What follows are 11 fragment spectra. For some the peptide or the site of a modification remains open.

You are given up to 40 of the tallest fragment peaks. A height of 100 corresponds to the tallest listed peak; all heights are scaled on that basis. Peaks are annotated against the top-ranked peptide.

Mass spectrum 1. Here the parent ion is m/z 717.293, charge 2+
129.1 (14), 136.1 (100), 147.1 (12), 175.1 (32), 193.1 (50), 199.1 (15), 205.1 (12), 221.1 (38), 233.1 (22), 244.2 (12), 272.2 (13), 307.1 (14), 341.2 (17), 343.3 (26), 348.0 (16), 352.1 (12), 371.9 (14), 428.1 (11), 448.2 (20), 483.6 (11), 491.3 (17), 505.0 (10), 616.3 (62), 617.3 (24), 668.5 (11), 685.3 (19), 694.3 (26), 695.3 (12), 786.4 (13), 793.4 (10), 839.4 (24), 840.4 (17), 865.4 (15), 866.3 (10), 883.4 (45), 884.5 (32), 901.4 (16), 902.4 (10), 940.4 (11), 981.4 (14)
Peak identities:
- y1 +R, 175.1
- y4 +GSE, 448.2
- y6 +PA, 616.3
- y9 +PTS(+79.97), 981.4
- y9^2, 491.3
- b2 +GY, 221.1
- b3 +M, 352.1
- y7-98, 685.3
- y7-98^2, 343.3
- y8-98, 786.4
- y9-98, 883.4
- a2, 193.1
- prec-98^2, 668.5
- Y immonium, 136.1
- y6 M+1, 617.3
Sequences that fit:
- GYMTPTS(+79.97)PAGSER	fairly high, 95%
Modifications: phosphorylation on S7

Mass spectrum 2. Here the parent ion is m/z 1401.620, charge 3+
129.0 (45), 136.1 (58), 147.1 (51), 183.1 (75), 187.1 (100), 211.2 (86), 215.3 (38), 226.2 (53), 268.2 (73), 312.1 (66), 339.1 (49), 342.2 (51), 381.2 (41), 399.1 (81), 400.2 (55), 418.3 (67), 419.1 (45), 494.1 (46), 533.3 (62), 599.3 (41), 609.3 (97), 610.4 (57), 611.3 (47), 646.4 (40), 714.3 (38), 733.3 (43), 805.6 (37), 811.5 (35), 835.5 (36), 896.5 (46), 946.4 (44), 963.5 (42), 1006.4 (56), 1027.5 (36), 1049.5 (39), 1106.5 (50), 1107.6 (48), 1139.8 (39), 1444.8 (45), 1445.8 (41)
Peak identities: -
Sequences that fit: unidentified

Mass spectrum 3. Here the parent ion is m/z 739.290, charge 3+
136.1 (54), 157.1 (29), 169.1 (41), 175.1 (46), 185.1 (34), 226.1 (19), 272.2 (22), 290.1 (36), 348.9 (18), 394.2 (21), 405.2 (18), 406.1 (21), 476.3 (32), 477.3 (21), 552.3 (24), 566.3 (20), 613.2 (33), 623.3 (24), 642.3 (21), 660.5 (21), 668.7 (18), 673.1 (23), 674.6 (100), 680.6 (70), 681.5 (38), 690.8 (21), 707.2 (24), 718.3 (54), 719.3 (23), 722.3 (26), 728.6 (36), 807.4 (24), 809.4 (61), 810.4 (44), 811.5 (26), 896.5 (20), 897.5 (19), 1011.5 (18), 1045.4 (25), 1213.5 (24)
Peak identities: -
Sequences that fit: not identified

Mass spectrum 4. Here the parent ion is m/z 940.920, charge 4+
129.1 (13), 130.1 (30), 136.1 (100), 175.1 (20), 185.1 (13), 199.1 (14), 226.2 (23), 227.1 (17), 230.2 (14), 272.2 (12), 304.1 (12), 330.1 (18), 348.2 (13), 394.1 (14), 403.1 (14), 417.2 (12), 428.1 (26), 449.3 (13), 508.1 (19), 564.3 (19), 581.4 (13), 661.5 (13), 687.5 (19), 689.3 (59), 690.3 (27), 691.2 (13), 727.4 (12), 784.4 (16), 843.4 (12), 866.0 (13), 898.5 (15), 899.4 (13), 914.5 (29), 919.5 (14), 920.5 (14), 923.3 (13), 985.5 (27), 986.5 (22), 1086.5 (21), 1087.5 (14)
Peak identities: -
Sequences that fit: unassigned

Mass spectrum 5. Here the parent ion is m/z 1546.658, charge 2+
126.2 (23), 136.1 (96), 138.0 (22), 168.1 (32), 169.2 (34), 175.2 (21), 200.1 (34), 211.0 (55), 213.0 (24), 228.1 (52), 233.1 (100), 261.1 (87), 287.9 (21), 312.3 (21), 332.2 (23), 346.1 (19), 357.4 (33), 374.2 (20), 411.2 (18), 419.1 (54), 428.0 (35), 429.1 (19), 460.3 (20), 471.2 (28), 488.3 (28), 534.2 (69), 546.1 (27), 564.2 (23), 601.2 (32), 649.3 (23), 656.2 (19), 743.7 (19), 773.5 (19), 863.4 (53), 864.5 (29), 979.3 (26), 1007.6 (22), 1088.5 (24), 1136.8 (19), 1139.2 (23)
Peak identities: -
Sequences that fit: unassigned

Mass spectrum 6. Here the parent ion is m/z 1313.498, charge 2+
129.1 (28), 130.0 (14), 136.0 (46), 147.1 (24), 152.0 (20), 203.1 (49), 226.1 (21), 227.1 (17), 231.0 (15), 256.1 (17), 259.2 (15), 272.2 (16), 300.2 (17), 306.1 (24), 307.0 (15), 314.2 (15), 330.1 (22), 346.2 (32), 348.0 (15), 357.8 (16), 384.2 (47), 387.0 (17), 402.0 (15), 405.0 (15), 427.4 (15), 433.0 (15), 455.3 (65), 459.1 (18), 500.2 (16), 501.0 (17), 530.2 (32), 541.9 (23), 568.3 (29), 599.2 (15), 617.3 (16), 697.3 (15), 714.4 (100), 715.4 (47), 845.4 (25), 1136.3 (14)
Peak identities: -
Sequences that fit: unknown

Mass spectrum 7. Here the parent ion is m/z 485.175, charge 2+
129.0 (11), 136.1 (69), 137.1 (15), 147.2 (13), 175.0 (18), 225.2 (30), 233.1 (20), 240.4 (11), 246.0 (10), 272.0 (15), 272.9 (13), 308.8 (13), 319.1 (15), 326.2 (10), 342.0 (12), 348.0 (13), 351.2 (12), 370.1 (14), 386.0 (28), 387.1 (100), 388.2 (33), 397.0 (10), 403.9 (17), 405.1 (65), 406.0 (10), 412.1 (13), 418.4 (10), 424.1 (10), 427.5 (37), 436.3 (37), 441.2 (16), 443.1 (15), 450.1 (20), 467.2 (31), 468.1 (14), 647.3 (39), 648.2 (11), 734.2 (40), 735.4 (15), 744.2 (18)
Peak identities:
- y1 +R, 175.0
- y3 +SG, 319.1
- b2 +HS, 225.2
- y7-98, 647.3
- y8-98, 734.2
- b4-98, 351.2
- prec-98^2, 436.3
- y7-98 M+1, 648.2
- y8-98 M+1, 735.4
Sequences that fit:
- HSGS(+79.97)DSSGR	low, 45%
- HSGSDS(+79.97)SGR	low, 45%
The fragments leave the site open.

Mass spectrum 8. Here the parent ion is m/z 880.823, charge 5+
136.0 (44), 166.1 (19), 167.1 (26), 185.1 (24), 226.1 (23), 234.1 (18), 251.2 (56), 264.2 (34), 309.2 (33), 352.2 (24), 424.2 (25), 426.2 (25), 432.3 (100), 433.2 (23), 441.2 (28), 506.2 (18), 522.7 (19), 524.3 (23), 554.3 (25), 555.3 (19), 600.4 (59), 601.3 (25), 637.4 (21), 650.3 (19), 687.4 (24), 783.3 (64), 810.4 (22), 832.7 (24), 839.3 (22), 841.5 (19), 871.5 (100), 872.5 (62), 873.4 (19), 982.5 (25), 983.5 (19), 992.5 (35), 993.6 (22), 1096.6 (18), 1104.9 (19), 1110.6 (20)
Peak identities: -
Sequences that fit: unidentified

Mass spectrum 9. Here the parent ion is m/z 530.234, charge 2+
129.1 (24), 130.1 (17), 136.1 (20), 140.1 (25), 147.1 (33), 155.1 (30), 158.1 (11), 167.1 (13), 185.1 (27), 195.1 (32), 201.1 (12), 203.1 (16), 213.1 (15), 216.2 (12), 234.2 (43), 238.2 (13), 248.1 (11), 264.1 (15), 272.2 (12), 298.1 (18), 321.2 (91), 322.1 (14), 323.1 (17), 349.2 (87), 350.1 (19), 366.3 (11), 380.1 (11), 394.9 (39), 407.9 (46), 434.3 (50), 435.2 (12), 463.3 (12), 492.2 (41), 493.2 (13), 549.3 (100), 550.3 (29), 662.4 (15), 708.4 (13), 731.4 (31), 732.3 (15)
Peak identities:
- y1 +K, 147.1
- y2 +S, 234.2
- y3 +S, 321.2
- y4 +I, 434.3
- y5 +D, 549.3
- y6 +L, 662.4
- y1-18, 129.1
- y2-18, 216.2
- y7-98, 731.4
- y7-98^2, 366.3
- b2-18, 213.1
- b3-18, 380.1
- a2, 203.1
- y4 M+1, 435.2
- y5 M+1, 550.3
- y7-98 M+1, 732.3
Sequences that fit:
- ETS(+79.97)LDISSK	medium, 75%
- ET(+79.97)SLDISSK	very low, 25%
The fragments leave the site open.

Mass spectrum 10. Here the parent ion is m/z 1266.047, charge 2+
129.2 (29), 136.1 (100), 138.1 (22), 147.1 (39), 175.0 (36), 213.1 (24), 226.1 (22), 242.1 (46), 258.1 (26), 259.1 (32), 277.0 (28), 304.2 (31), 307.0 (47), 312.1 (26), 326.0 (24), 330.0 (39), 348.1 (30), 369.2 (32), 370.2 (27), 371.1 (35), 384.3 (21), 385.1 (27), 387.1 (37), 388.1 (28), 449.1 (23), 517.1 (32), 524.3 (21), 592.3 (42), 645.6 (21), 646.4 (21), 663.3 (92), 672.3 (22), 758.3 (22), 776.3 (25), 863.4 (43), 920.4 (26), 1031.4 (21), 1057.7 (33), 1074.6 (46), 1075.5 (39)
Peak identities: -
Sequences that fit: not identified

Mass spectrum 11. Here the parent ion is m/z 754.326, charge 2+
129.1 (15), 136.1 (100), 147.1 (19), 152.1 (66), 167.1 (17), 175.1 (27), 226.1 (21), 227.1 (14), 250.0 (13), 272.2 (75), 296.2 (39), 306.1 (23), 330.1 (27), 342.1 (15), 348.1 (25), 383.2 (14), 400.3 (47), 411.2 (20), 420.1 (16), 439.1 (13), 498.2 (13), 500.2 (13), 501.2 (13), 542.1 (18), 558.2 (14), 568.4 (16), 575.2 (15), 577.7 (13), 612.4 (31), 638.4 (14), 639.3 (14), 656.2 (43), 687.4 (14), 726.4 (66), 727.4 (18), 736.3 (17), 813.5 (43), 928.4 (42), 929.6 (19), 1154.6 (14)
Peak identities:
- y1 +R, 175.1
- y3 +PQ, 400.3
- y4 +T, 501.2
- y5 +G, 558.2
- y7 +PA, 726.4
- y8 +S, 813.5
- y9 +D, 928.4
- y11 +PE, 1154.6
- y3-17, 383.2
- y12-98^2, 612.4
- y7 M+1, 727.4
- y9 M+1, 929.6
Sequences that fit:
- VSS(+79.97)PEDSPAGTPQR	fairly high, 85%
- VS(+79.97)SPEDSPAGTPQR	very low, 15%
The fragments leave the site open.
Modifications: phosphorylation on S3

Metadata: Sample from Mus musculus. Data were collected on Orbitrap Fusion Lumos. Fragment tolerance: 0.5 m/z.